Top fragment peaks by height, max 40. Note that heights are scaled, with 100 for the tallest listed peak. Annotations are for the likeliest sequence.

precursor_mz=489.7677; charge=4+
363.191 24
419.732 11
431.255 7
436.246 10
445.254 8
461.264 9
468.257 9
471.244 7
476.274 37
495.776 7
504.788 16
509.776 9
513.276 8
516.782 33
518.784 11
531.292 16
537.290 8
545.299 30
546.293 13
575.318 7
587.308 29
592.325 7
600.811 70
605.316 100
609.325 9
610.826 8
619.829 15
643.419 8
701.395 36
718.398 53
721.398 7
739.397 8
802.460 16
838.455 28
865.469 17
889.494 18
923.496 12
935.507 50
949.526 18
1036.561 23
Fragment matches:
363.191 → y3
476.274 → y4
605.316 → y5
718.398 → y6
865.469 → y7
923.496 → b9
546.293 → b11^2+
619.829 → b12^2+
587.308 → y5-H2O
537.290 → b11-H2O^2+
610.826 → b12-H2O^2+
471.244 → internal-IELD
Leading candidate: TTSPIHKSAPAFIELDTK (fairly high, 90%)
Formula: C88H142N22O28
Calculated monoisotopic mass: 1955.0364 Da
Precursor mass error: +2.7 ppm
Share of listed intensity explained: 40%
Bond coverage: 6 of 17
Species: Arabidopsis thaliana
Probably mixed in: TFQGPPHGIQVER (3+), giving y4 531.292, y6 701.395, y7 838.455, y8 935.507

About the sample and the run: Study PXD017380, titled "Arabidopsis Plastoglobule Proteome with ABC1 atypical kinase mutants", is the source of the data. Material from Arabidopsis thaliana was analysed. Sample details: strain: Col-0; time: 2.5 weeks growth; medium: soil, 16 hour photoperiod. The digesting enzyme was trypsin. Instrument = Q Exactive.